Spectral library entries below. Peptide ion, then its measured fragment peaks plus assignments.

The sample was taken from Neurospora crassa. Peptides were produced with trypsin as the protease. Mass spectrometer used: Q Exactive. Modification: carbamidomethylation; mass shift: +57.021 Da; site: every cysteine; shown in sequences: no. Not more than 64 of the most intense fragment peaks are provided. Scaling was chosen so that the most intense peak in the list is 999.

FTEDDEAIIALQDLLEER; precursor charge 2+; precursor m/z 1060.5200
102.055/129 Imm-E
104.053/141
110.072/388
115.087/190
116.071/171
120.081/872 Imm-F
129.103/297
136.076/333
157.134/176
159.092/185
169.134/251
175.119/597 y1+
176.107/178
183.150/204
184.074/334
185.165/124
198.124/173
201.124/348
211.144/171
213.087/177
216.098/217
217.136/192
221.129/212 a2+
226.119/994
229.119/228
231.116/246 b2-H2O+
245.077/185
245.131/181
249.123/186 b2+
276.168/270
304.162/382 y2+
316.114/255 int DEA
339.203/342
342.094/156 int EDD-H2O
357.178/133 int LQD
360.104/154 int EDD
431.140/146 int DDEA
433.205/151 y3+
461.153/144 int TEDD
468.250/314
476.263/208
493.194/164 b4+
548.314/184
590.208/145 b5-H2O+
643.218/167
659.377/591 y5+
661.236/120
763.404/131
774.395/220 y6+
864.451/206
902.461/314 y7+
951.489/664
1006.520/136
1015.539/415 y8+
1064.578/444
1086.583/999 y9+
1177.645/191
1199.666/959 y10+
1278.700/258
1312.755/350 y11+
1313.731/210
1383.795/228 y12+
1407.758/261
1520.815/137
Certainty: very high, 99%

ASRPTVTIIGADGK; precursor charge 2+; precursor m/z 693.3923
110.072/121
112.087/59 Imm-R-NH3
115.087/66
120.081/188
129.103/721 y1-H2O+
130.087/247 y1-NH3+
136.076/74
141.103/32
147.113/314 y1+
169.097/36
169.134/30
171.113/64 int IG
175.119/159
186.124/184 y2-H2O+
187.108/74 y2-NH3+
191.118/68
199.108/35 int PT
200.140/63
204.135/999 y2+
215.139/30 int TI
219.113/96
228.134/34
240.136/30
244.092/34 int GAD
283.140/36
301.150/59 y3-H2O+
311.171/61
315.177/221 b3+
319.162/306 y3+
381.215/32
390.199/89 y4+
404.739/67 b8-H2O++
413.743/32 b8++
429.209/77 y5-H2O+
447.221/446 y5+
542.289/30 y6-H2O+
560.301/140 y6+
584.355/33 a6+
612.344/39 b6+
684.381/79 precursor-H2O++
695.387/121 b7-H2O+
713.396/235 b7+
774.444/35 y8+
782.448/33
784.356/106
798.484/284 a8+
808.378/108
826.479/438 b8+
863.468/62
911.567/289 a9+
915.394/31
939.560/195 b9+
968.572/38
996.589/143 b10+
997.565/63
1018.500/37
1039.624/230 a11+
1067.612/74 b11+
1071.593/74 y11+
1110.663/37
1182.645/473 b12+
1184.629/76
1239.646/107
1257.678/38
Certainty: very high, 99%

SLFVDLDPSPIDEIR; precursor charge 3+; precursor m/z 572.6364
101.072/84
102.056/80 Imm-E
104.053/140
104.108/533
110.072/247
120.081/999 Imm-F
129.103/397
130.087/109
136.076/394
141.102/67
143.118/130
145.098/65
147.113/175
155.081/86
157.097/69
157.134/76
158.093/63 y1-NH3+
159.092/141
169.097/144
169.134/187
171.113/63
173.093/65
173.129/445 a2+
175.119/447 y1+
183.113/81 b2-H2O+
183.150/124
184.074/731
185.093/103
185.129/90
186.076/150
197.129/130
199.181/68
201.124/316 b2+
211.145/68
212.103/62
217.136/63
219.150/330
226.118/86
227.176/70
228.134/62
229.119/127
244.130/65
245.130/65
247.144/89
249.161/84
288.203/158 y2+
348.192/85 b3+
362.172/102 int FVD
371.707/100 y6++
403.231/82
413.216/94
414.217/154
417.245/67 y3+
532.272/117 y4+
536.327/110
554.339/172
589.312/88
645.356/99 y5+
660.344/79
663.290/69
742.412/241 y6+
761.387/84
801.473/65
926.493/151 y8+
Certainty: very high, 99%